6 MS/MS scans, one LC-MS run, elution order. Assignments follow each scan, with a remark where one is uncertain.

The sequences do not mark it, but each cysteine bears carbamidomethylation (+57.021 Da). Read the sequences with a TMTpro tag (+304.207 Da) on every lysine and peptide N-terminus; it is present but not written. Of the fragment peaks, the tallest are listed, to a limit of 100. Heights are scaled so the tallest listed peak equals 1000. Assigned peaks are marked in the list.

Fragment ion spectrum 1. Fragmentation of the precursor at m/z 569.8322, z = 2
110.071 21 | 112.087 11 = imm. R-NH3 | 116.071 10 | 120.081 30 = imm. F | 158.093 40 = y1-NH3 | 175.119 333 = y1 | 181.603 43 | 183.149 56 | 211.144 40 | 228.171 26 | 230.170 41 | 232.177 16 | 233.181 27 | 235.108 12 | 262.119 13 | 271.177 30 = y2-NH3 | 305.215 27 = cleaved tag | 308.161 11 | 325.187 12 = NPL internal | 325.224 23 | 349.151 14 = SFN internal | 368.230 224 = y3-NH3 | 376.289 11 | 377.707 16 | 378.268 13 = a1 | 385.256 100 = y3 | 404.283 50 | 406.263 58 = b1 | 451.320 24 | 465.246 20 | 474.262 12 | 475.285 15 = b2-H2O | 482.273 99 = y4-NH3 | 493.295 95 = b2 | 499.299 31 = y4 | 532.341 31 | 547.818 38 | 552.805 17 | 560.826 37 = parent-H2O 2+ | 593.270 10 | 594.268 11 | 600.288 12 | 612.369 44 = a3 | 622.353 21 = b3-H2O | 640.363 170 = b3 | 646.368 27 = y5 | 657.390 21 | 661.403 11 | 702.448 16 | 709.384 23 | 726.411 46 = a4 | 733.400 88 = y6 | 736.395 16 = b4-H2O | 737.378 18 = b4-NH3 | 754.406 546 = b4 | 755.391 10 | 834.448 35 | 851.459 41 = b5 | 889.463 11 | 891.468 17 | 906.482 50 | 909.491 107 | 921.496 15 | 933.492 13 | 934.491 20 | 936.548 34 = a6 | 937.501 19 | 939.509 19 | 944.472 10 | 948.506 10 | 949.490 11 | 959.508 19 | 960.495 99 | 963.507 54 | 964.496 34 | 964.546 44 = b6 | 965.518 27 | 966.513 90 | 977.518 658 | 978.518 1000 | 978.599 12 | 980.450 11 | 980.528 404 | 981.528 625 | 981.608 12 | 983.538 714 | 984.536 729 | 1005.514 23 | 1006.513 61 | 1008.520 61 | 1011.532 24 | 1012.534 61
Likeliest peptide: TSFNPLR (0.99)
Calculated mass: 1137.6467 Da
Bond coverage: 6 of 6
Order not fixed by the main ion series: none

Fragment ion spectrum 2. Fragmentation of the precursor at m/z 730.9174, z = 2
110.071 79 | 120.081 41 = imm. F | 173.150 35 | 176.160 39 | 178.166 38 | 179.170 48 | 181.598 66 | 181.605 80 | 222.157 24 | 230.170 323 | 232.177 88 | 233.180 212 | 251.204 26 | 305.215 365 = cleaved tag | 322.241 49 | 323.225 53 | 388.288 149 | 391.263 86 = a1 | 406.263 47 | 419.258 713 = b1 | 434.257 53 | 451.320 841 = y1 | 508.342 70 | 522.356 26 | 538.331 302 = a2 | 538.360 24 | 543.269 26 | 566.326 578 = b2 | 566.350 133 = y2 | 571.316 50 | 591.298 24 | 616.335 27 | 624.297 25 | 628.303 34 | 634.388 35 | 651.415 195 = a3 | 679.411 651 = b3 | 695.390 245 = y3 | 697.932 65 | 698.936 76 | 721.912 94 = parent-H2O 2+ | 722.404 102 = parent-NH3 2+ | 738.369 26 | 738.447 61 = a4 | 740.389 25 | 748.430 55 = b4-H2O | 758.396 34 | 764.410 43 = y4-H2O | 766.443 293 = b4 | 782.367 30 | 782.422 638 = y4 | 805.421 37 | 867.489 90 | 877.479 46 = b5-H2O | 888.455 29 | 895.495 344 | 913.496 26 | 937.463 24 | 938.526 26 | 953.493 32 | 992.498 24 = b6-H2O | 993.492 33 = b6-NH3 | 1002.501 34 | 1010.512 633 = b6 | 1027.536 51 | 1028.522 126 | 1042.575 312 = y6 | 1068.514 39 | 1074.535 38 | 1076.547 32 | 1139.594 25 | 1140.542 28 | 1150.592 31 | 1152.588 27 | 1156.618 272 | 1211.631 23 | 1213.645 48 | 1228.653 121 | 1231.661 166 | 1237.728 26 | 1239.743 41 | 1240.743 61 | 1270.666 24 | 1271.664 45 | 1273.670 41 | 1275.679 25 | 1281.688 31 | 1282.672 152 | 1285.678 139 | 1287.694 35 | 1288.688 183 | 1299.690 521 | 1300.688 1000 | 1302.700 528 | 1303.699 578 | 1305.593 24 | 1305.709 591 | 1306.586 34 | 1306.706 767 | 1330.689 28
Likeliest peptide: NFLSEDK (0.99)
Calculated mass: 1459.8168 Da
Bond coverage: 6 of 6
Order not fixed by the main ion series: none

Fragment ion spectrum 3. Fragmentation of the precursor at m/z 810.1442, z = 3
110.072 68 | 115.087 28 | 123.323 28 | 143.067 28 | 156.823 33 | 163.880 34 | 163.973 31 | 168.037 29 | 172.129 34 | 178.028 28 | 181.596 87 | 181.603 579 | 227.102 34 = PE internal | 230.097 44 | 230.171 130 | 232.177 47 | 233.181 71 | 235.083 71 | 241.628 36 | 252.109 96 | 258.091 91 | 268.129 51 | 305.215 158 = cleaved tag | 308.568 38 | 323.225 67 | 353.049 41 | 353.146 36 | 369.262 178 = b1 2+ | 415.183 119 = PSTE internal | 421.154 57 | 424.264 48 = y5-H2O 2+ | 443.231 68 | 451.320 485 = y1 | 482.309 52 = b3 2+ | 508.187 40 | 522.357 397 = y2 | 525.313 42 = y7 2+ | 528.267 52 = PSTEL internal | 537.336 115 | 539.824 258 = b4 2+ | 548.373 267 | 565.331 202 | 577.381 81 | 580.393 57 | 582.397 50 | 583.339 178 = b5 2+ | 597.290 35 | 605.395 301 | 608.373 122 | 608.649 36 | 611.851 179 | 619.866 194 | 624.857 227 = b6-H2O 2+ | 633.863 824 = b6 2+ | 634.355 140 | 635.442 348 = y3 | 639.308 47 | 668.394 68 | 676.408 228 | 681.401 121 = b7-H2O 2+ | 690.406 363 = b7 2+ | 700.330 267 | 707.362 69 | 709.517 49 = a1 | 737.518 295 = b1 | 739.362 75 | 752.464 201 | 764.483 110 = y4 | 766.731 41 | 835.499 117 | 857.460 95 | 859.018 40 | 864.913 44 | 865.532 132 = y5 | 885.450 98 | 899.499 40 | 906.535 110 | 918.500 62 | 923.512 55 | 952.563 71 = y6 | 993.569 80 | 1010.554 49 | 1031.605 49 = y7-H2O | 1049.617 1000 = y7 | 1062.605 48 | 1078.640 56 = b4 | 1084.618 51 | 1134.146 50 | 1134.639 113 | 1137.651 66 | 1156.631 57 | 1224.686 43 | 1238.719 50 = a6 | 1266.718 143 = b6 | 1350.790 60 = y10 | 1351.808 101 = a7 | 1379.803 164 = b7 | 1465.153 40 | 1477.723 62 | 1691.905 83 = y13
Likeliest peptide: KPEDSTIPSTELAK (0.99)
Calculated mass: 2427.4042 Da
Bond coverage: 12 of 13
Order not fixed by the main ion series: P2-E3

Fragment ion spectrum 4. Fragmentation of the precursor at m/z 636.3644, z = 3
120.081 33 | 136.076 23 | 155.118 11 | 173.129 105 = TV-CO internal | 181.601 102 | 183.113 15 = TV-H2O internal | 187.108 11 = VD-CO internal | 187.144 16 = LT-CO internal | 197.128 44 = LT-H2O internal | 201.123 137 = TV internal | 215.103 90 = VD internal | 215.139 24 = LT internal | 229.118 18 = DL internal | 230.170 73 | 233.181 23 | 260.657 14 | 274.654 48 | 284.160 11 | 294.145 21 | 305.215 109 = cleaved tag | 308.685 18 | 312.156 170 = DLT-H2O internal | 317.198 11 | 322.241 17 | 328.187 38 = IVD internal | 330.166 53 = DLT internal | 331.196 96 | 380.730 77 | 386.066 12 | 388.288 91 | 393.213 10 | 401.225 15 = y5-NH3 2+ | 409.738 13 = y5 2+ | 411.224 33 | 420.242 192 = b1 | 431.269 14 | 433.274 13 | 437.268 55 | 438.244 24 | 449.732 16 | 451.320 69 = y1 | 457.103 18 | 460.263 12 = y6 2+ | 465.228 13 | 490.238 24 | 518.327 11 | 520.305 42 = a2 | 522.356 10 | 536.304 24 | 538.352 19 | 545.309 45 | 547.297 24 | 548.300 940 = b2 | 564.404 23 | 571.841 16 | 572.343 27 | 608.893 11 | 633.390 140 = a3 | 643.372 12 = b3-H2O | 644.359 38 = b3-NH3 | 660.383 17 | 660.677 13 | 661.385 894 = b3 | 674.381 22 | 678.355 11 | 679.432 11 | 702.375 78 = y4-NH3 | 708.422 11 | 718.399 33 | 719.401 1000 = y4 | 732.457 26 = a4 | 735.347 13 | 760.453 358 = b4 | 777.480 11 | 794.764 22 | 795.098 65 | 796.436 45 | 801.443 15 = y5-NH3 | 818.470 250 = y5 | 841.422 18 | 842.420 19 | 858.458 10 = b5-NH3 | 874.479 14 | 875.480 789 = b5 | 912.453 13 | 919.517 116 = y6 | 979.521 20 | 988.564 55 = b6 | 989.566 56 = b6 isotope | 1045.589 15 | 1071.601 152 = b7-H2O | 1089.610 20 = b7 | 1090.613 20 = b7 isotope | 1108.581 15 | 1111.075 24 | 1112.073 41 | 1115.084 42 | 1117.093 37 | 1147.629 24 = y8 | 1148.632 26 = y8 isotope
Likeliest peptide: DQIVDLTVGNN[Ammonia-loss]K (0.35); else DQIVDLTVGN[Ammonia-loss]NK (0.35)
Localization is not certain.

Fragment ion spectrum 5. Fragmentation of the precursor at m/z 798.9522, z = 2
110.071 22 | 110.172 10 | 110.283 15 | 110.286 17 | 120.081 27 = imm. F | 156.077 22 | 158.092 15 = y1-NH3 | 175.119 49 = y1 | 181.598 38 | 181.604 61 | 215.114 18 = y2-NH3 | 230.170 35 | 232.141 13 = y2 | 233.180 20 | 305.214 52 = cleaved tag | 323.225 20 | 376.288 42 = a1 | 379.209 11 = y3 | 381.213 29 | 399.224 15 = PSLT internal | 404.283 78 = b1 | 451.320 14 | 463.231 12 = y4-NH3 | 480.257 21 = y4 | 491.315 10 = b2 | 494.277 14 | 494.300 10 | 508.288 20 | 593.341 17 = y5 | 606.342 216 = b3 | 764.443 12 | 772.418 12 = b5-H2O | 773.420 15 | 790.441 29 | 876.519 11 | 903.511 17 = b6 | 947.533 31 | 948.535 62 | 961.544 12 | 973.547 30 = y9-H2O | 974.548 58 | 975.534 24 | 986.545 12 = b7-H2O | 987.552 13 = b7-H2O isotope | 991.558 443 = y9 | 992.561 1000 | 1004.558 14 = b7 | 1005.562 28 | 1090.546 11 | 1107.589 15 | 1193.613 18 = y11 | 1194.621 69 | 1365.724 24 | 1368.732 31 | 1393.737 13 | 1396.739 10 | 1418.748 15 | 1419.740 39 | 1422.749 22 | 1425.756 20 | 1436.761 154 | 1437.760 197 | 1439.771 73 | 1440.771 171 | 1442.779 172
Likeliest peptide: VSDPSLTITFGR (0.99)
Calculated mass: 1595.8844 Da
Bond coverage: 9 of 11
Order not fixed by the main ion series: P4-L6

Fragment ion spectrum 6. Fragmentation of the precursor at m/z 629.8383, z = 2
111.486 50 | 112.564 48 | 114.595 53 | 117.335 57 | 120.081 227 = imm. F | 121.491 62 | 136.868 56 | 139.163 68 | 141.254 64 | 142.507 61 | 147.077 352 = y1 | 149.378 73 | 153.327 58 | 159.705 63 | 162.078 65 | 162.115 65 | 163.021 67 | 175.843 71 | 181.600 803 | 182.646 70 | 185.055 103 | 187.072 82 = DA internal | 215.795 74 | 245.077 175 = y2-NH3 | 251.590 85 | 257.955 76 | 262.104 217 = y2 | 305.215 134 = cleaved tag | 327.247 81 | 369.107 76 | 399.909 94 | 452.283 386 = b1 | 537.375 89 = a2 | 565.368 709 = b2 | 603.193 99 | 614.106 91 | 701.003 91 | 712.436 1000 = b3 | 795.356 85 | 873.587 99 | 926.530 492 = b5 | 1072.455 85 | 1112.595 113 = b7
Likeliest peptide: FLFVDADQ (0.99)
Calculated mass: 1257.6566 Da
Bond coverage: 6 of 7
Order not fixed by the main ion series: V4-D5

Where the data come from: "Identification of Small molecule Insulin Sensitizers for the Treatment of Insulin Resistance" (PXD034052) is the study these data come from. Organism of origin: Mus musculus. Sample details: multiplex: pooled TMTpro-16plex channels of mixed experimental conditions. Peptides were produced with trypsin as the protease. Spectra were acquired by HCD fragmentation; the instrument was Orbitrap Eclipse.